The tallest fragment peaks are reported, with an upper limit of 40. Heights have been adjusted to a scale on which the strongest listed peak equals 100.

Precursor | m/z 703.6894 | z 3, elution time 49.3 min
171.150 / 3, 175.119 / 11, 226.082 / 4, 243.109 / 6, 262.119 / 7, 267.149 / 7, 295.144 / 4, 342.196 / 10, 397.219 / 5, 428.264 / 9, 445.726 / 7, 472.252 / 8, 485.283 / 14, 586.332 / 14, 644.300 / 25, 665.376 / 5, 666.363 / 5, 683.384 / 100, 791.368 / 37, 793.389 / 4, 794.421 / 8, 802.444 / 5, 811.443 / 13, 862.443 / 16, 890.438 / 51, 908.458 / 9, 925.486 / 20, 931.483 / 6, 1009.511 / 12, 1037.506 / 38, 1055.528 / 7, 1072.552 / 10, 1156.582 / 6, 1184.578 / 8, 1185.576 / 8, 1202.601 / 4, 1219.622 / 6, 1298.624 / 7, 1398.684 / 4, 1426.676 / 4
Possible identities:
#1 VRTDGDFVFFNQPTGPGVR | very high, 99%
Modifications: none
Error: +1.2 ppm
Explained intensity: 96%
Bond coverage: 12 of 18
Protein's organism: Frankia alni
Measured neutral mass: 2108.046 Da
Ion assignments:
175.119 y1
243.109 internal NQ
262.119 internal FN
267.149 internal FF-CO
295.144 internal FF
342.196 y7++
397.219 y8-H2O++
428.264 y4
445.726 b8++
472.252 b4
485.283 y5
586.332 y6
644.300 b6
665.376 y7-H2O
666.363 y7-NH3
683.384 y7
791.368 b7
794.421 y8-NH3
811.443 y8
862.443 a8
890.438 b8
908.458 y9-NH3
925.486 y9
1009.511 a9
1037.506 b9
1055.528 y10-NH3
1072.552 y10
1156.582 a10
1184.578 b10
1185.576 b10 M+1
1202.601 y11-NH3
1219.622 y11
1298.624 b11
1398.684 a12
1426.676 b12

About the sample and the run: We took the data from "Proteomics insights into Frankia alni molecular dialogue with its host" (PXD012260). Organism: Frankia alni ACN14a. Experimental condition: strain: ACN14a. The proteins were cleaved with trypsin. Run on Q Exactive.